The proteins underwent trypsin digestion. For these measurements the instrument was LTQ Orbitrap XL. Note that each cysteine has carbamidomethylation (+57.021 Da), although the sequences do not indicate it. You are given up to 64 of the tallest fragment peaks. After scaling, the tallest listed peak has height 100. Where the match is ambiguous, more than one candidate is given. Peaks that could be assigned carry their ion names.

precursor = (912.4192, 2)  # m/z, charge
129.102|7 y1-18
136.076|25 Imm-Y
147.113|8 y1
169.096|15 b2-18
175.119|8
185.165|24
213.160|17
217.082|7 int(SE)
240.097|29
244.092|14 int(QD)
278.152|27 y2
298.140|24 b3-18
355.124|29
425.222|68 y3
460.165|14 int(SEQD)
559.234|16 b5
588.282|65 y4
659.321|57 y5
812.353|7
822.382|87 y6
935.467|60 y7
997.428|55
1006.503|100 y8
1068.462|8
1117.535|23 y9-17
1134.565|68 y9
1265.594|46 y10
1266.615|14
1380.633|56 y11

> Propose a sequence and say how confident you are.
VSEQDMQALYAYFMK (almost certain)

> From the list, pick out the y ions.
y1, y2, y3, y4, y5, y6, y7, y8, y9, y10 and y11.

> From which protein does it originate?
Gluconate 2-dehydrogenase cytochrome c subunit (PP_3382, Q88HH6), residues 113 to 127.